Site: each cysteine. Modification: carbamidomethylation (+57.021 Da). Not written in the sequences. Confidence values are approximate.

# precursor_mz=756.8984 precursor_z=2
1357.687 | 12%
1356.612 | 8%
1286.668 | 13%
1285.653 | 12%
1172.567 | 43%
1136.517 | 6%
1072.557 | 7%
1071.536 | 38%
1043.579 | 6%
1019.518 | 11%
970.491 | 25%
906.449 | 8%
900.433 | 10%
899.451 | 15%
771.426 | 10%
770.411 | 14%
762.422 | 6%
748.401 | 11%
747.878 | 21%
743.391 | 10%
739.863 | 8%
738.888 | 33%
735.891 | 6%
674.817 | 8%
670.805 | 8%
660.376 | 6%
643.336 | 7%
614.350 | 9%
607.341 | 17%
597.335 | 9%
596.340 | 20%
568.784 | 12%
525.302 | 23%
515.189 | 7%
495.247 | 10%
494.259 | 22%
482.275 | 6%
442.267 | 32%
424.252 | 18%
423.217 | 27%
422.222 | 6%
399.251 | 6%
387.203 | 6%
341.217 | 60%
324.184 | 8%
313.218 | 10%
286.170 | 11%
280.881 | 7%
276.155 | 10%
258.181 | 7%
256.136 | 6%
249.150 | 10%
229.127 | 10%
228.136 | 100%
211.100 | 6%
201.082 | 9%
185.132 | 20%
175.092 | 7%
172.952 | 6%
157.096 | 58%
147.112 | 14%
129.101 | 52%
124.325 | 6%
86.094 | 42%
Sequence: (carb)-LALTTAEYLAFEK
Confidence: very likely
Modified residues: carbamylation on the N-terminus; Theoretical neutral mass: 1511.7872 Da; Mass error: -3.2 ppm; Protein match: A-type ATP synthase subunit B (atpB, I3R1D2); Organism: Haloferax mediterranei; Observed mass: 1511.782 Da; Residues the ladder does not order: none
Explained peaks:
m/z 147.112: y1
m/z 276.155: y2
m/z 423.217: y3
m/z 494.259: y4
m/z 607.341: y5
m/z 770.411: y6
m/z 899.451: y7
m/z 970.491: y8
m/z 1071.536: y9
m/z 1172.567: y10
m/z 1285.653: y11
m/z 643.336: y11^2
m/z 157.096: b1
m/z 228.136: b2
m/z 341.217: b3
m/z 442.267: b4
m/z 614.350: b6
m/z 743.391: b7
m/z 906.449: b8
m/z 424.252: b4-H2O
m/z 525.302: b5-H2O
m/z 596.340: b6-H2O
m/z 1072.557: b10-H2O
m/z 129.101: a1
m/z 313.218: a3
m/z 748.401: prec-NH3^2
m/z 86.094: L/I immonium

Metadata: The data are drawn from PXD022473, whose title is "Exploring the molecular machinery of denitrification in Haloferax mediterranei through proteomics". Derived from Haloferax mediterranei ATCC 33500. Experimental condition: strain: R-4 (ATCC 33500); material: membrane fraction (detergent micelles); genotype: wild type; treatment: anaerobic with 50 mM nitrate (denitrifying); time: 6 days anaerobic incubation; medium: 20% salt water with 0.5% yeast extract; extract: Triton X-100 solubilised membrane proteins; method: reversed-phase peptide LC, positive ESI QTOF, Auto MS/MS. The sample was digested using trypsin. The data were collected using CID fragmentation.